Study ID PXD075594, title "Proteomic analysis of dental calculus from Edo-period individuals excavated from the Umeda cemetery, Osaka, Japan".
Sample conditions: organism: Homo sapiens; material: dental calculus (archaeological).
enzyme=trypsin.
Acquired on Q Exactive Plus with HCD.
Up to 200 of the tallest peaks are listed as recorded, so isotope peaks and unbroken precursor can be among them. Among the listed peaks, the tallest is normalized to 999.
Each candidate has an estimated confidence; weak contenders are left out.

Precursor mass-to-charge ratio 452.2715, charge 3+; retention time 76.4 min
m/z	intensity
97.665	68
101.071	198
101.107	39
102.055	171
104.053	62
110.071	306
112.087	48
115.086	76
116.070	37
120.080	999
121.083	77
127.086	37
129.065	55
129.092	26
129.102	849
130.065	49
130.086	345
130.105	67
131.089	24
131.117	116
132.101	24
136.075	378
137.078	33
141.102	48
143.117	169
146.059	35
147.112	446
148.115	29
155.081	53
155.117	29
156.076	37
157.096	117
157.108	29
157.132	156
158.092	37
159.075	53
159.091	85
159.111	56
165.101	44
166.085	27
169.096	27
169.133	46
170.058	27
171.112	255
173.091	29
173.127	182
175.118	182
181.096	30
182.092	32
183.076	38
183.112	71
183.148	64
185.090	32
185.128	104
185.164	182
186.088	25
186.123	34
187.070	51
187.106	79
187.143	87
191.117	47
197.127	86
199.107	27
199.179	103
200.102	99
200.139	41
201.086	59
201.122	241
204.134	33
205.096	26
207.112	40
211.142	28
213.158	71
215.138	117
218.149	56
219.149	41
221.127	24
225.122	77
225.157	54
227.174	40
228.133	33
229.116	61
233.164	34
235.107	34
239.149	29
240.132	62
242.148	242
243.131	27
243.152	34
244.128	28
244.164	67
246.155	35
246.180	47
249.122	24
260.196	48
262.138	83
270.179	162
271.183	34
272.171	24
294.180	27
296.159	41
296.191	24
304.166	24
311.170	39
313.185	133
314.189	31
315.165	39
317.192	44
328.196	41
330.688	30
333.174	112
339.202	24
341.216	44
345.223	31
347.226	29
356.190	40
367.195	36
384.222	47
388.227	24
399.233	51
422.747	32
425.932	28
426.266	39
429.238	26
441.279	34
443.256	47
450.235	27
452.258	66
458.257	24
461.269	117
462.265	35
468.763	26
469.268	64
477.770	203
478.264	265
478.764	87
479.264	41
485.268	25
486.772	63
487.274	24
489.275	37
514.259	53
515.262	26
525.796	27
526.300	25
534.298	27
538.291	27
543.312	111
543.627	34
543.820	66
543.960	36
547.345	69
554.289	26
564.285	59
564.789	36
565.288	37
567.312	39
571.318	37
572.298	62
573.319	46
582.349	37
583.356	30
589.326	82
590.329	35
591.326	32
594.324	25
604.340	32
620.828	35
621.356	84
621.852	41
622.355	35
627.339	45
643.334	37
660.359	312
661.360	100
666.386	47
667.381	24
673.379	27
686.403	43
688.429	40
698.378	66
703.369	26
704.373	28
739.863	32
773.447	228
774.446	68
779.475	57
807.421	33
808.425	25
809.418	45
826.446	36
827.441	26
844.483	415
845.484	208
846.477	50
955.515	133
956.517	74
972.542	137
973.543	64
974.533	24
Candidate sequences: {"LGVIQALAQKADK": "99%"}
Intensity explained: 42%; Measured neutral mass: 1353.793 Da; Order taken from the database: none
Annotated peaks: 101.07 Imm-Q | 101.11 Imm-K | 129.10 y(1)-18 | 130.09 y(1)-17 | 130.11 y(1)-18+i | 131.09 y(1)-17+i | 143.12 a(2) | 147.11 y(1) | 148.12 y(1)+i | 171.11 b(2) | 244.13 y(2)-18 | 262.14 y(2) | 270.18 b(3) | 271.18 b(3)+i | 313.19 internal-IQA | 314.19 internal-IQA+i | 315.17 y(3)-18 | 328.20 internal-AQK | 330.69 y(6)^2 | 333.17 y(3) | 341.22 internal-VIQ | 384.22 internal-QALA | 399.23 internal-AQKA | 422.75 y(8)^2 | 426.27 internal-IQAL | 441.28 internal-LAQK | 443.26 y(4)-18 | 461.27 y(4) | 477.77 y(9)-18^2 | 478.26 y(9)-17^2 | 478.76 y(9)-17^2+i | 479.26 y(9)-17^2+2i | 486.77 y(9)^2 | 487.27 y(9)^2+i | 543.31 y(10)^2 | 571.32 y(5)-18 | 572.30 y(5)-17 | 589.33 y(5) | 590.33 y(5)+i | 621.36 y(12)^2 | 621.85 y(12)^2+i | 622.36 y(12)^2+2i | 643.33 y(6)-17 | 660.36 y(6) | 661.36 y(6)+i | 773.45 y(7) | 774.45 y(7)+i | 844.48 y(8) | 845.48 y(8)+i | 955.52 y(9)-17 | 956.52 y(9)-17+i | 972.54 y(9) | 973.54 y(9)+i